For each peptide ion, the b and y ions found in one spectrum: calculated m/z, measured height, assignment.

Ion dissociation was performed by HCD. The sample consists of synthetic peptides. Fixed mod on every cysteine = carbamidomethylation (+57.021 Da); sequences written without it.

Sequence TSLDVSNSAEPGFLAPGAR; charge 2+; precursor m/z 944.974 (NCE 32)
175.119: I = 6.00 "y(1)"
189.087: I = 10.00 "b(2)"
302.171: I = 1.00 "b(3)"
303.178: I = 2.00 "y(3)"
400.230: I = 41.99 "y(4)"
417.198: I = 25.00 "b(4)"
471.267: I = 18.01 "y(5)"
516.266: I = 6.00 "b(5)"
584.352: I = 9.00 "y(6)"
603.298: I = 3.00 "b(6)"
717.341: I = 1.00 "b(7)"
731.420: I = 2.00 "y(7)"
788.441: I = 4.00 "y(8)"
804.373: I = 2.00 "b(8)"
875.411: I = 1.00 "b(9)"
885.494: I = 100.00 "y(9)"
1004.453: I = 2.00 "b(10)"
1014.537: I = 20.00 "y(10)"
1085.574: I = 20.00 "y(11)"
1172.606: I = 17.00 "y(12)"
1286.649: I = 17.00 "y(13)"
1373.681: I = 38.99 "y(14)"
1472.749: I = 6.00 "y(15)"
1587.776: I = 4.00 "y(16)"

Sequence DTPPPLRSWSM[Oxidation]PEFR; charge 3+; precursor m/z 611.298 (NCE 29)
175.119: I = 1.79 "y(1)"
217.082: I = 10.71 "b(2)"
322.187: I = 10.71 "y(2)"
411.187: I = 3.57 "b(4)"
548.283: I = 7.14 "y(4)"
662.827: I = 1.79 "y(10)^2"
711.353: I = 64.30 "y(11)^2"
759.880: I = 100.00 "y(12)^2"
808.406: I = 62.51 "y(13)^2"

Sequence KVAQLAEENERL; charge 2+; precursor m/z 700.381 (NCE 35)
228.171: I = 24.44 "b(2)"
288.203: I = 26.67 "y(2)"
299.208: I = 17.78 "b(3)"
417.246: I = 6.67 "y(3)"
427.266: I = 4.45 "b(4)"
531.289: I = 24.44 "y(4)"
540.350: I = 8.89 "b(5)"
611.388: I = 4.45 "b(6)"
634.833: I = 4.45 "b(11)^2"
660.331: I = 28.89 "y(5)"
789.374: I = 31.12 "y(6)"
860.411: I = 97.78 "y(7)"
973.495: I = 60.01 "y(8)"
1101.553: I = 31.12 "y(9)"
1172.591: I = 100.00 "y(10)"
1271.659: I = 15.56 "y(11)"

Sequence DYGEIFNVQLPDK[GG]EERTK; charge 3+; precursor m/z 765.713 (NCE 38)
147.113: I = 2.00 "y(1)"
248.160: I = 2.00 "y(2)"
279.098: I = 37.01 "b(2)"
336.119: I = 27.00 "b(3)"
404.262: I = 9.00 "y(3)"
452.746: I = 2.00 "y(6)^2"
465.162: I = 11.00 "b(4)"
510.259: I = 2.00 "y(7)^2"
533.304: I = 10.00 "y(4)"
558.786: I = 23.00 "y(8)^2"
578.246: I = 1.00 "b(5)"
615.328: I = 8.00 "y(9)^2"
662.347: I = 8.00 "y(5)"
679.357: I = 2.00 "y(10)^2"
728.891: I = 3.00 "y(11)^2"
785.913: I = 2.00 "y(12)^2"
859.447: I = 2.00 "y(13)^2"
904.485: I = 32.01 "y(6)"
915.989: I = 1.00 "y(14)^2"
1019.512: I = 8.00 "y(7)"
1116.564: I = 100.00 "y(8)"
1229.648: I = 28.00 "y(9)"
1357.707: I = 20.00 "y(10)"
1456.775: I = 6.00 "y(11)"
1570.818: I = 5.00 "y(12)"
1717.887: I = 1.00 "y(13)"

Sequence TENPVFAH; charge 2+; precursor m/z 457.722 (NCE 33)
156.077: I = 100.00 "y(1)"
227.114: I = 52.00 "y(2)"
231.098: I = 85.01 "b(2)"
285.655: I = 24.00 "y(5)^2"
342.677: I = 2.00 "y(6)^2"
345.140: I = 6.00 "b(3)"
374.182: I = 58.98 "y(3)"
442.193: I = 2.00 "b(4)"
473.251: I = 14.00 "y(4)"
570.303: I = 64.99 "y(5)"
684.346: I = 24.00 "y(6)"
813.389: I = 2.00 "y(7)"

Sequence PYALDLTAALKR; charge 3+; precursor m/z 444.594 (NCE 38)
175.119: I = 64.99 "y(1)"
208.653: I = 4.00 "y(3)^2"
244.171: I = 11.00 "y(4)^2"
261.123: I = 43.99 "b(2)"
279.690: I = 10.00 "y(5)^2"
303.214: I = 23.00 "y(2)"
330.214: I = 7.00 "y(6)^2"
332.160: I = 50.98 "b(3)"
386.756: I = 4.00 "y(7)^2"
416.298: I = 37.01 "y(3)"
444.269: I = 4.00 "y(8)^2"
445.245: I = 15.00 "b(4)"
487.335: I = 73.00 "y(4)"
500.811: I = 3.00 "y(9)^2"
536.330: I = 1.00 "y(10)^2"
558.372: I = 100.00 "y(5)"
560.271: I = 60.01 "b(5)"
659.420: I = 68.02 "y(6)"
673.356: I = 4.00 "b(6)"
772.504: I = 23.00 "y(7)"
887.531: I = 33.01 "y(8)"
1000.615: I = 10.00 "y(9)"
1071.652: I = 3.00 "y(10)"

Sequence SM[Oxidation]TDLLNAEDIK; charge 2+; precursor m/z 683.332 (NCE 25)
147.113: I = 15.00 "y(1)"
235.075: I = 91.02 "b(2)"
260.197: I = 22.00 "y(2)"
336.122: I = 20.00 "b(3)"
375.224: I = 15.00 "y(3)"
451.149: I = 25.00 "b(4)"
504.266: I = 13.00 "y(4)"
564.233: I = 20.00 "b(5)"
566.298: I = 2.00 "y(10)^2"
575.304: I = 21.00 "y(5)"
639.816: I = 6.00 "y(11)^2"
677.317: I = 13.00 "b(6)"
689.346: I = 62.99 "y(6)"
791.360: I = 4.00 "b(7)"
802.430: I = 60.99 "y(7)"
862.398: I = 3.00 "b(8)"
915.515: I = 28.00 "y(8)"
991.440: I = 2.00 "b(9)"
1030.542: I = 33.01 "y(9)"
1106.467: I = 5.00 "b(10)"
1131.589: I = 100.00 "y(10)"
1219.551: I = 2.00 "b(11)"

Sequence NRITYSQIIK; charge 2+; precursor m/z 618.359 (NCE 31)
147.113: I = 40.99 "y(1)"
260.197: I = 41.99 "y(2)"
271.151: I = 6.00 "b(2)"
368.193: I = 7.00 "b(6)^2"
373.281: I = 7.00 "y(3)"
384.235: I = 3.00 "b(3)"
432.222: I = 12.00 "b(7)^2"
485.283: I = 8.00 "b(4)"
488.764: I = 7.00 "b(8)^2"
501.340: I = 1.00 "y(4)"
588.372: I = 4.00 "y(5)"
648.346: I = 14.00 "b(5)"
735.378: I = 10.00 "b(6)"
751.435: I = 3.00 "y(6)"
852.483: I = 5.00 "y(7)"
863.437: I = 100.00 "b(7)"
965.567: I = 6.00 "y(8)"
976.521: I = 87.01 "b(8)"
1089.605: I = 31.01 "b(9)"

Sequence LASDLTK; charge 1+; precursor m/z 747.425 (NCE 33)
147.113: I = 26.00 "y(1)"
185.128: I = 47.00 "b(2)"
248.160: I = 70.02 "y(2)"
272.160: I = 14.00 "b(3)"
361.245: I = 50.00 "y(3)"
387.187: I = 100.00 "b(4)"
476.271: I = 21.00 "y(4)"
500.271: I = 18.99 "b(5)"
563.304: I = 41.99 "y(5)"
601.319: I = 11.00 "b(6)"
634.341: I = 18.99 "y(6)"

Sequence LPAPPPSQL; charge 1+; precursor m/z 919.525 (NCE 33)
211.144: I = 3.00 "b(2)"
260.160: I = 2.00 "y(2)"
282.181: I = 3.00 "b(3)"
347.193: I = 2.00 "y(3)"
379.234: I = 6.00 "b(4)"
444.245: I = 11.00 "y(4)"
476.287: I = 2.00 "b(5)"
541.298: I = 71.00 "y(5)"
638.351: I = 100.00 "y(6)"
709.388: I = 4.00 "y(7)"
806.441: I = 2.00 "y(8)"

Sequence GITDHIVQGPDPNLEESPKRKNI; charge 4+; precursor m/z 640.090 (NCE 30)
132.102: I = 2.00 "y(1)"
171.113: I = 6.00 "b(2)"
421.764: I = 3.00 "y(7)^2"
432.732: I = 3.00 "b(8)^2"
461.243: I = 2.00 "b(9)^2"
475.600: I = 17.00 "y(12)^3"
524.246: I = 7.00 "b(5)"
546.293: I = 17.00 "y(14)^3"
550.807: I = 4.00 "y(9)^2"
565.300: I = 4.00 "y(15)^3"
607.349: I = 5.00 "y(10)^2"
637.330: I = 16.00 "b(6)"
641.009: I = 5.00 "y(17)^3"
664.370: I = 5.00 "y(11)^2"
712.896: I = 100.00 "y(12)^2"
724.390: I = 4.00 "y(19)^3"
736.399: I = 18.01 "b(7)"
755.489: I = 6.00 "y(6)"
770.410: I = 14.00 "y(13)^2"
771.405: I = 6.00 "b(21)^3"
796.415: I = 22.00 "y(21)^3"
818.936: I = 24.00 "y(14)^2"
842.521: I = 5.00 "y(7)"
847.447: I = 40.99 "y(15)^2"
864.457: I = 6.00 "b(8)"
911.476: I = 7.00 "y(16)^2"
921.479: I = 7.00 "b(9)"
961.010: I = 10.00 "y(17)^2"
971.563: I = 4.00 "y(8)"
1100.606: I = 3.00 "y(9)"